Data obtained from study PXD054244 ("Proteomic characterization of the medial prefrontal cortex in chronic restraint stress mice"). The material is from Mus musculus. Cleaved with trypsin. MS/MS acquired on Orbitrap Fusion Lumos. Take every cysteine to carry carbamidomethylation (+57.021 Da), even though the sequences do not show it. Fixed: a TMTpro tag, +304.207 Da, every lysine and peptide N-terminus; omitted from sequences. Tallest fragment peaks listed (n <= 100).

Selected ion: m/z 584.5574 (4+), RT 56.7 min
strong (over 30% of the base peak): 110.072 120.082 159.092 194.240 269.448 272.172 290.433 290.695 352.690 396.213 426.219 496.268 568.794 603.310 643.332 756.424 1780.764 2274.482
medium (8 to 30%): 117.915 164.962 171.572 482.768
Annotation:
Imm-H	110.072
Imm-F	120.082
Imm-W	159.092
y2	272.172
b3^2	352.690
b4^2	426.219
b5^2	482.768
y4	496.268
b7^2	568.794
b8-18^2	603.310
y5	643.332
y6	756.424
Best hit: FHDFLGDSWGILFSHPR
Match confidence: confident, 99%
PTMs: only the fixed ones
Intensity explained: 65%
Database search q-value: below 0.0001
Taxon: Mus musculus
Precursor neutral mass: 2334.200 Da
Residues whose order the peaks leave open: F1-D3, G6-D7, S8-I11, S14-H15, P16-R17